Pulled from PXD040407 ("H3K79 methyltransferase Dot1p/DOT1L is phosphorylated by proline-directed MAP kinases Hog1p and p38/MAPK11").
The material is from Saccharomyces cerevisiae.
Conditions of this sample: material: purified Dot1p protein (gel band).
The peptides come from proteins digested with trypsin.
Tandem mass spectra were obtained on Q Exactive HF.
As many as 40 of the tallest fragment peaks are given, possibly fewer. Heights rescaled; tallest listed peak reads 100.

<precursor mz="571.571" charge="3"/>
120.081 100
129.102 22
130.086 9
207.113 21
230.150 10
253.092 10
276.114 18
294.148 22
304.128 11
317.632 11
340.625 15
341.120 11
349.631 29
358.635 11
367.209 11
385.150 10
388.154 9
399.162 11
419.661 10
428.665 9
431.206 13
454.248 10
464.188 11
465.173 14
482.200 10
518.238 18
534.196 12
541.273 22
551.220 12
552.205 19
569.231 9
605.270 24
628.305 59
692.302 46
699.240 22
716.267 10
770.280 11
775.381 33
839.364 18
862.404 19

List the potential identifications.
QTHDSM[Oxidation]ASFSSSHM[Oxidation]K
Confidence: 0.99

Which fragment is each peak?
294.148  y2
431.206  y3
518.238  y4
605.270  y5
692.302  y6
839.364  y7
482.200  b4
569.231  b5
716.267  b6
358.635  b6^2+
129.102  y1-18
130.086  y1-17
230.150  y2-64
367.209  y3-64
541.273  y5-64
628.305  y6-64
862.404  y8-64
464.188  b4-18
465.173  b4-17
551.220  b5-18
552.205  b5-17
276.114  b5-18^2+
699.240  b6-17
349.631  b6-18^2+
770.280  b7-17
385.150  b7-18^2+
428.665  b8-18^2+
253.092  int. HD
399.162  int. SSSH
120.081  imm. F

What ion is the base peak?
The ion imm. F accounts for m/z 120.081: the immonium ion of phenylalanine.

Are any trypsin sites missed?
No, none.

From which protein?
Cell division control protein 24 (CDC24, P11433), residues 712 to 726.